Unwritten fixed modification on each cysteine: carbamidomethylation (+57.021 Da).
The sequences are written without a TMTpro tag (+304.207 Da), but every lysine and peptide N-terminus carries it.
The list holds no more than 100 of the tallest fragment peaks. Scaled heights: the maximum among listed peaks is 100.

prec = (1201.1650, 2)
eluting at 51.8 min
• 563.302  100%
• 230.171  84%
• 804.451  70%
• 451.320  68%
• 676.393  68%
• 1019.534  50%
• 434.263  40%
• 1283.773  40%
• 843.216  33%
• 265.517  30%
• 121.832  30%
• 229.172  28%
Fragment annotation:
  451.32 y1+
  434.26 b1+
  563.30 b2+
  676.39 b3+
  804.45 b4+
  1019.53 b6+
Putative peptide: EELQSQVELLNSFEK
Confidence: strong
PTMs: only the fixed ones
Molecular formula: C94[13C]14H175N21[15N]4O35
Calculated mass: 2400.3034 Da
Precursor error: +5.0 ppm
Matched intensity: 62%
Bond coverage: 6 of 14
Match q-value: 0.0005
Residues the ladder does not order: S5-Q6, V7-E14

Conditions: The sample material stems from Mus musculus. The sample: material: medial prefrontal cortex. Proteolysis: trypsin. The measurements were made on Orbitrap Fusion Lumos.